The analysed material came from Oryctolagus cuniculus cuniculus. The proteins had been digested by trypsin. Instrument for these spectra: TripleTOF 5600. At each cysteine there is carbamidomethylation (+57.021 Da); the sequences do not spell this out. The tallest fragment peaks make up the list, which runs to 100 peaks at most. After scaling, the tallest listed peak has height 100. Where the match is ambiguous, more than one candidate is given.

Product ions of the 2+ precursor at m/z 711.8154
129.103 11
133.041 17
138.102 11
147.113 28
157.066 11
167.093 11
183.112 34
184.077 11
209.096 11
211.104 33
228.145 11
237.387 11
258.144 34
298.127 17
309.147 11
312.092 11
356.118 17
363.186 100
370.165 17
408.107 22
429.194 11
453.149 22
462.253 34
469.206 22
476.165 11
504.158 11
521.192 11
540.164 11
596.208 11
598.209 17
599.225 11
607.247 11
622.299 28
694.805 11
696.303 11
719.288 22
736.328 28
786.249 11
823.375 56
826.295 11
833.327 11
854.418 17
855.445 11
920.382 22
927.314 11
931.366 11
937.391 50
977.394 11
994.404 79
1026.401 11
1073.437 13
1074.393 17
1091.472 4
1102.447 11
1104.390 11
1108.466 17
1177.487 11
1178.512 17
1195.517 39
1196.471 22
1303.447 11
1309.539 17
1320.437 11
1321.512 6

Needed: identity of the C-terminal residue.
Lysine (K)

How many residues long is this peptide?
Peptide length = 13 residues.

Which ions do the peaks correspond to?
y1 +K 147.11 | y3 +SE 363.19 | y4 +V 462.25 | y6 +NC 736.33 | y8 +NS 937.39 | y8²⁺ 469.21 | y10 +NG 1108.47 | y12 +NS 1309.54 | y1-H2O 129.10 | y2-H2O 258.14 | y8-NH3 920.38 | y9-NH3 977.39 | y11-H2O 1177.49 | b2-NH3 211.10 | C(cam) immonium 133.04

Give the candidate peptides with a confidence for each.
LNSNGNSNCVSEK
Conf.: 0.99

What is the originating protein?
Zonadhesin (ZAN, P57999), residues 1773 to 1785.

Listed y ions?
y1, y3, y4, y6, y8, y10 and y12.

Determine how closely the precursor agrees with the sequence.
The mass error is -3.0 ppm, as the calculated m/z is 711.8175.